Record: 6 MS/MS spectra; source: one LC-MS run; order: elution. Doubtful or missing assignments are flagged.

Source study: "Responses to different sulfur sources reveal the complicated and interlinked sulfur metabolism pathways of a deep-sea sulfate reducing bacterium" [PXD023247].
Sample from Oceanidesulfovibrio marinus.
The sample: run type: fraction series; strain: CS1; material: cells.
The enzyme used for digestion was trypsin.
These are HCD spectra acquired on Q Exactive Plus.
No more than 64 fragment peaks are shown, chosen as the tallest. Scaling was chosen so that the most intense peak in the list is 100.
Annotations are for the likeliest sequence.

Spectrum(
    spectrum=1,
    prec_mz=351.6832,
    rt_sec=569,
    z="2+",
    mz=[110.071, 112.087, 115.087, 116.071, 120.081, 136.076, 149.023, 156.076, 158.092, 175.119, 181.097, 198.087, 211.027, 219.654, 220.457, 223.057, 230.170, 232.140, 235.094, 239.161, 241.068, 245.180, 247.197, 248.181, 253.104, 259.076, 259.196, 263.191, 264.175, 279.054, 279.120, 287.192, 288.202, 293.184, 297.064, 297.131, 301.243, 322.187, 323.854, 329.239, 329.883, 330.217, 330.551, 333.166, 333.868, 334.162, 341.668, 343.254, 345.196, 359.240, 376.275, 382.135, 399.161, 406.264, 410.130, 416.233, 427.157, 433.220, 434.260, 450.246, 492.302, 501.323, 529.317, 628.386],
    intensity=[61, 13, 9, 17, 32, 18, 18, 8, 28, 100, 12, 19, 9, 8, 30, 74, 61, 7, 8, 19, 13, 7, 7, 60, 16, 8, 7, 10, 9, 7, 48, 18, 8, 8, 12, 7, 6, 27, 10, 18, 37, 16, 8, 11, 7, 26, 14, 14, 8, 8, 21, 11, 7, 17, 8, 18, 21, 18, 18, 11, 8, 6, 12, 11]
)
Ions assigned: none
Proposed peptides: unknown
Measured neutral mass: 701.352 Da

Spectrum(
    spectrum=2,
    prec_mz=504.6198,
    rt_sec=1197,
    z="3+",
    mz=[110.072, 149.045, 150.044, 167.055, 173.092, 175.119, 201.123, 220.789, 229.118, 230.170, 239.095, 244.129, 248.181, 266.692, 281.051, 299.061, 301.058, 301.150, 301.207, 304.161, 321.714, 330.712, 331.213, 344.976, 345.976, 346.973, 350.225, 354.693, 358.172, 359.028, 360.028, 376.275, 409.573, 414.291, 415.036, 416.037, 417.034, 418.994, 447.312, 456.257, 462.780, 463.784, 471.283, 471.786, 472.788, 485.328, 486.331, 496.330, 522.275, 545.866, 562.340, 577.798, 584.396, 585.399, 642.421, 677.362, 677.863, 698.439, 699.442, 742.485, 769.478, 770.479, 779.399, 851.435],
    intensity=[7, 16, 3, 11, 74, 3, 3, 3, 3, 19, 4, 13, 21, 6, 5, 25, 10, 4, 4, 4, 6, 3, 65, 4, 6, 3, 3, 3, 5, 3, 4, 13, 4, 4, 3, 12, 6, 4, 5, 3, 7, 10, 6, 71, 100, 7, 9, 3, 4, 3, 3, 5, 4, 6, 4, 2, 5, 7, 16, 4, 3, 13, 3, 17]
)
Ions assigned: 376.28: y1 +K(tmt), 266.69: y2^2+ +R, 331.21: y3^2+ +E, 522.28: b2 +(tmt)-YE, 851.44: b5 +LTD, 230.17: tag ion
Proposed peptides:
1. (tmt)-YELTDERK(tmt) - 0.25
Measured neutral mass: 1510.838 Da

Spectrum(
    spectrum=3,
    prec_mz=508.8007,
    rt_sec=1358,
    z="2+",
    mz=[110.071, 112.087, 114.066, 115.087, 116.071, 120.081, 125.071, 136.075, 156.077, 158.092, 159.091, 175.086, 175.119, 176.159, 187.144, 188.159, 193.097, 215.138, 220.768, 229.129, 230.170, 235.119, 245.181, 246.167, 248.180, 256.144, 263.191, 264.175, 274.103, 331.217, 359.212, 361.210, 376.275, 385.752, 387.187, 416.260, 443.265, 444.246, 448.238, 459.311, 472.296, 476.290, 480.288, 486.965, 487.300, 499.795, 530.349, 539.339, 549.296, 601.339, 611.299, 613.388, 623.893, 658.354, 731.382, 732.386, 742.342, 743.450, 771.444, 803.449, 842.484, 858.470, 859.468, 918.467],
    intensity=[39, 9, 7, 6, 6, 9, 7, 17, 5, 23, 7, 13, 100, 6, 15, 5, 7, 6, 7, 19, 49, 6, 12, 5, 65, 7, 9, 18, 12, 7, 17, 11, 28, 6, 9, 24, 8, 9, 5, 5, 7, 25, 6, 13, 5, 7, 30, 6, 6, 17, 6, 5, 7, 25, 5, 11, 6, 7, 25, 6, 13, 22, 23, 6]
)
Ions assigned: 175.12: y1 +R, 416.26: y4 +GLA, 359.21: b1 +(tmt)-E, 472.30: b2 +I, 601.34: b3 +E, 658.35: b4 +G, 771.44: b5 +L, 842.48: b6 +A, 158.09: y1-NH3, 229.13: y2-NH3, 331.22: a1, 743.45: a5, 499.80: parent-H2O^2+, 112.09: Imm-R-NH3, 230.17: tag ion
Proposed peptides:
1. (tmt)-EIEGLAR - 0.80
Measured neutral mass: 1015.587 Da

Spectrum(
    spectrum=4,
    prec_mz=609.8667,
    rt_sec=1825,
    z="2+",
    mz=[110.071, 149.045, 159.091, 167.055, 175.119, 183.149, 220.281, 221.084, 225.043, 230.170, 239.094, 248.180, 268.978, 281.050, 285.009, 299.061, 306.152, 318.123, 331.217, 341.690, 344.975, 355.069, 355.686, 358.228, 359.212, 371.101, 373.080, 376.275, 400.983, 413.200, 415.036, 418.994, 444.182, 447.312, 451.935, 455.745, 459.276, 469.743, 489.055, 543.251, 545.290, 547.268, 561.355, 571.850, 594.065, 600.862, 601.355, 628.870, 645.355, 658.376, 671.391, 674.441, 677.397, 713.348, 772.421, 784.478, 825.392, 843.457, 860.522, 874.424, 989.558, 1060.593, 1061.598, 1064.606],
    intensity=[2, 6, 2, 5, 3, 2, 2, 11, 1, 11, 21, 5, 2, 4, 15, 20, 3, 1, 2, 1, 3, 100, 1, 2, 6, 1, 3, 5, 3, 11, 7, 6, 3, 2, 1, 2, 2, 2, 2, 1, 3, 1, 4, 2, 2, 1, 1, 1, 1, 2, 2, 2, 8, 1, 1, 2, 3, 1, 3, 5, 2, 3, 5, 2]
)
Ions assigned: none
Proposed peptides: unknown
Measured neutral mass: 1217.719 Da

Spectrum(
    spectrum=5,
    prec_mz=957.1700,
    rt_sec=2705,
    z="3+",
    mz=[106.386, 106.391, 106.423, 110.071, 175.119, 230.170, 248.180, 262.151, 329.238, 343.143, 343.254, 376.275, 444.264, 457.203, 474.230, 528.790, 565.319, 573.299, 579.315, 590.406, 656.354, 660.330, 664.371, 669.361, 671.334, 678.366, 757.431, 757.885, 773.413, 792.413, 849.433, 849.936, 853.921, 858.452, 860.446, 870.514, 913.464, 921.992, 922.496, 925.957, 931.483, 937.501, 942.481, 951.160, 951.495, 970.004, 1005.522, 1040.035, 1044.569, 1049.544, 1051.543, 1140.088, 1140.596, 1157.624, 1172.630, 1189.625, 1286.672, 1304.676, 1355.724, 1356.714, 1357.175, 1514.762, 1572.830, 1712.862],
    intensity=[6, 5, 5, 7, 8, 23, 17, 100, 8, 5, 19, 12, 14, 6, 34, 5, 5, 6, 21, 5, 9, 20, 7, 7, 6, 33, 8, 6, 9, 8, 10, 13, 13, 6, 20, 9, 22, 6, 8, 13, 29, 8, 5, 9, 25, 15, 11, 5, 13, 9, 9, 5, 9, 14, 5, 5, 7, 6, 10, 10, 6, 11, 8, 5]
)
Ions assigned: none
Proposed peptides: not identified
Measured neutral mass: 2868.488 Da

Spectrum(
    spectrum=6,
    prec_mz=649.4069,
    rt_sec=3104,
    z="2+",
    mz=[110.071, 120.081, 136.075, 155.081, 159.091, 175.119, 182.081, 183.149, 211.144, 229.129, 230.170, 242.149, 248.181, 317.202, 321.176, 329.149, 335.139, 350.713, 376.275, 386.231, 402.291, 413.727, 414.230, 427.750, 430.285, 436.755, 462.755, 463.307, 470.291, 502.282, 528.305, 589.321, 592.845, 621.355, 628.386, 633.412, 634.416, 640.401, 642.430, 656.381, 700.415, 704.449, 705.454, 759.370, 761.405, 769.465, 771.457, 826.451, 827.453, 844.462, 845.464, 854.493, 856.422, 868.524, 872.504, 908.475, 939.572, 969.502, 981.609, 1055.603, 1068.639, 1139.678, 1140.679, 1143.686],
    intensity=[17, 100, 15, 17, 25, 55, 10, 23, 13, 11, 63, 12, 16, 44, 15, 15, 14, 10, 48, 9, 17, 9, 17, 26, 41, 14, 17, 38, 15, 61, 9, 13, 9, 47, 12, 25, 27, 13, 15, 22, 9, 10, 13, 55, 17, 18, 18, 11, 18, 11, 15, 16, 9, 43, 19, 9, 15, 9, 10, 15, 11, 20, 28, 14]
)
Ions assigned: none
Proposed peptides: unknown
Measured neutral mass: 1296.799 Da